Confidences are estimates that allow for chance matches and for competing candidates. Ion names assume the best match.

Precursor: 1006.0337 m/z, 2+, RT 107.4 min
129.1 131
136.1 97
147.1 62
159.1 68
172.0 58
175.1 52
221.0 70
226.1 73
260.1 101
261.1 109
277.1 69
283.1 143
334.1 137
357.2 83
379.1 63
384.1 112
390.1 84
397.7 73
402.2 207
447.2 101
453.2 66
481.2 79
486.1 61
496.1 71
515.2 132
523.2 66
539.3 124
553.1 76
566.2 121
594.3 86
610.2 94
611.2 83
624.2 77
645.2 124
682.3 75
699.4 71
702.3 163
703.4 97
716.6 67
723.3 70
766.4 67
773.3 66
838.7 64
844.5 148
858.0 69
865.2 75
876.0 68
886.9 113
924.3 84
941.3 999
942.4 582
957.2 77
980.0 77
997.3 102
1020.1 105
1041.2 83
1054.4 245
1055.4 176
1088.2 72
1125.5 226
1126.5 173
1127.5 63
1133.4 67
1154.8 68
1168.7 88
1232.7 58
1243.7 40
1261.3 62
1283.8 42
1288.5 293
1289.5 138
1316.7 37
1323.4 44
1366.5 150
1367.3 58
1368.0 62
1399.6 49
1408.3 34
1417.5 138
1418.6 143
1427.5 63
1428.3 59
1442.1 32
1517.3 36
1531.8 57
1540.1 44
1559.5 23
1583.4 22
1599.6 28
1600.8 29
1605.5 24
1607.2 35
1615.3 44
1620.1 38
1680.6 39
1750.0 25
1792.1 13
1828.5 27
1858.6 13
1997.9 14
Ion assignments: y1 +K = 147.1, y2 +I = 260.1, y6 = 645.2, y7 +Q = 773.3, y8 +A = 844.5, y9 +P = 941.3, y10 +L = 1054.4, y11 +A = 1125.5, y12 +Y = 1288.5, y13 +E = 1417.5, b2 +GY = 221.0, b3 +I = 334.1, b4 +F = 481.2, b5 +L = 594.3, b6 +E = 723.3, b8 +YA = 957.2, b12 = 1366.5, b15 +AQD = 1680.6, y9-NH3 = 924.3, y13-H2O = 1399.6, y16-H2O++ = 886.9, a4 = 453.2, a5 = 566.2, immonium Y = 136.1, y9 13C = 942.4, y10 13C = 1055.4, y11 13C = 1126.5, y12 13C = 1289.5, b12 13C = 1367.3, y13 13C = 1418.6
Ranked matches: {"GYIFLEYALPAQAQDAIK": 0.99}
Molecular formula: C95H143N21O27; Monoisotopic mass: 2010.0462 Da; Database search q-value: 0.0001; Protein match: Eukaryotic translation initiation factor 3 subunit B (eif3b.S, A0A974H1Z8); Measured neutral mass: 2010.053 Da; Stretches of unproven order: G1-Y2, A13-D15

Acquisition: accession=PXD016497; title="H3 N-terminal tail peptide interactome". Derived from Xenopus laevis. Sample details: material: egg extract; extract: biotinylated H3.3 N-terminal tail peptide pull-down, streptavidin beads. Proteins were proteolysed with trypsin. Which instrument and fragmentation? Orbitrap Fusion and HCD. Low-resolution MS/MS; allow 0.5 m/z on fragment masses.